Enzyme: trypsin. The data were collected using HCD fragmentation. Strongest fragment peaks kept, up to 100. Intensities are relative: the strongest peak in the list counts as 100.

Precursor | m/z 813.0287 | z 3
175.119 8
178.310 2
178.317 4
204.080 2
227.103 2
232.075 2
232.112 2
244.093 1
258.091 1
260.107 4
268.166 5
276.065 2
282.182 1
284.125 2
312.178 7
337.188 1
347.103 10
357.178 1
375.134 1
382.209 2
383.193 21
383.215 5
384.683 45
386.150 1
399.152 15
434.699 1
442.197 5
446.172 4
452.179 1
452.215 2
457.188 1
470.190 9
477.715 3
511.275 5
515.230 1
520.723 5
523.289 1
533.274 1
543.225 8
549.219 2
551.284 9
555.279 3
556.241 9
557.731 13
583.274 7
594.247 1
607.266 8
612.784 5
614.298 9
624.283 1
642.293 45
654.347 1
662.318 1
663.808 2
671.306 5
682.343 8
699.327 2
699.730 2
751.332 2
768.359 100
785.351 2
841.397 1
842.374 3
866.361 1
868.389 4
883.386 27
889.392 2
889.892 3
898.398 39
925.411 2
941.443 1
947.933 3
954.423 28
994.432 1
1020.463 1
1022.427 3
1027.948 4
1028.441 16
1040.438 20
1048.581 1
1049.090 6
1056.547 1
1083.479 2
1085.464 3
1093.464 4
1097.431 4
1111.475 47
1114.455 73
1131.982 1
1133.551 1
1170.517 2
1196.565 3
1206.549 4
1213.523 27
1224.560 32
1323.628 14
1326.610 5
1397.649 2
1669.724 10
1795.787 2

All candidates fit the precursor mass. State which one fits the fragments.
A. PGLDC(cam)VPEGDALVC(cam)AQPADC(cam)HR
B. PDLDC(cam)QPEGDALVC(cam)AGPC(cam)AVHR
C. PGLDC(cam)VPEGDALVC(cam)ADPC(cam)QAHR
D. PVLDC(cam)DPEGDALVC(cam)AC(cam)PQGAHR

Final answer: C, PGLDC(cam)VPEGDALVC(cam)ADPC(cam)QAHR. b and y ions matched to peaks: 32 for A, 5 for B, 38 for C and 5 for D.

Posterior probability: 99%
Labelled peaks: 175.119: y1 | 204.080: internal C(cam)A-CO | 227.103: internal PE | 232.075: internal C(cam)A | 232.112: internal C(cam)V-CO | 244.093: internal GDA | 258.091: internal PC(cam) | 260.107: internal C(cam)V | 268.166: b3 | 276.065: internal DC(cam) | 284.125: internal PEG | 312.178: y2 | 347.103: internal C(cam)AD | 357.178: internal GDAL | 375.134: internal DC(cam)V | 383.193: b4 | 383.215: y3 | 384.683: y6 2+ | 386.150: internal PC(cam)Q | 399.152: internal PEGD | 442.197: y7 2+ | 446.172: internal GLDC(cam) | 457.188: internal PC(cam)QA | 470.190: internal PEGDA | 477.715: y8 2+ | 511.275: y4 | 515.230: a5 | 543.225: b5 | 549.219: y9-NH3 2+ | 557.731: y9 2+ | 583.274: internal PEGDAL | 594.247: internal PC(cam)QAH | 607.266: y10 2+ | 614.298: a6 | 624.283: b6-H2O | 642.293: b6 | 663.808: y11 2+ | 671.306: y5 | 699.327: y12 2+ | 751.332: y6-NH3 | 768.359: y6 | 785.351: y14 2+ | 866.361: y7-NH3 | 868.389: b8 | 883.386: y7 | 889.392: y16-H2O 2+ | 889.892: y16-NH3 2+ | 898.398: y16 2+ | 925.411: b9 | 947.933: y17 2+ | 954.423: y8 | 1022.427: b10-H2O | 1027.948: y18 2+ | 1040.438: b10 | 1083.479: a11 | 1085.464: y19 2+ | 1093.464: b11-H2O | 1097.431: y9-NH3 | 1111.475: b11 | 1114.455: y9 | 1131.982: b21 2+ | 1170.517: y21 2+ | 1196.565: a12 | 1206.549: b12-H2O | 1213.523: y10 | 1224.560: b12 | 1323.628: b13 | 1326.610: y11 | 1397.649: y12 | 1669.724: b16 | 1795.787: y16